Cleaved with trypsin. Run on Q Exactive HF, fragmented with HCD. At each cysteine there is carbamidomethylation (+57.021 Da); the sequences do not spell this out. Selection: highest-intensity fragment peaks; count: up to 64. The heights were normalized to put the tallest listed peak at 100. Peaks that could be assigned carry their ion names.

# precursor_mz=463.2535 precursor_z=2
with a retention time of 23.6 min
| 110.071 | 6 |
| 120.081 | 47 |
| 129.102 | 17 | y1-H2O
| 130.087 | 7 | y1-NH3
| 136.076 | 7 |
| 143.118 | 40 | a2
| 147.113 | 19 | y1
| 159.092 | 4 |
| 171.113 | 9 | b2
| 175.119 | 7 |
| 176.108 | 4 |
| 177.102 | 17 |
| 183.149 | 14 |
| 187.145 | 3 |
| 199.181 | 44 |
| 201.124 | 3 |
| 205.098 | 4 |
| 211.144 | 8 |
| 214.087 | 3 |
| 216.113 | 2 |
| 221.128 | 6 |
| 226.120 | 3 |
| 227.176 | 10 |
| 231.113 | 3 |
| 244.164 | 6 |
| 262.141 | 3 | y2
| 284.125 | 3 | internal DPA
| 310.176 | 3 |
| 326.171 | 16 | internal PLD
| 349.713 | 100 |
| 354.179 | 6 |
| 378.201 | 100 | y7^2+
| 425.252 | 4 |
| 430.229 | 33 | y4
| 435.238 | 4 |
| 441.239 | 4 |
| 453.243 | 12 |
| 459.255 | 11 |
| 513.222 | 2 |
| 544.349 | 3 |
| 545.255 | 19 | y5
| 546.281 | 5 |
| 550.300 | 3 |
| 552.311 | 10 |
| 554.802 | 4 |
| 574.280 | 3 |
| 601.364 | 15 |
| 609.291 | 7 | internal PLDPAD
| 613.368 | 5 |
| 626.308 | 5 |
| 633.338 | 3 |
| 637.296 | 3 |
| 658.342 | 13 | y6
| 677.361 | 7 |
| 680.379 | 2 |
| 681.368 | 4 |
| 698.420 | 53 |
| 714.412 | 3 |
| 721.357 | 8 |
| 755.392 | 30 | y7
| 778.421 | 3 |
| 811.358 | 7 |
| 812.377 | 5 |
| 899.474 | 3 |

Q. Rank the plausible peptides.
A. GIPLDPADK [high]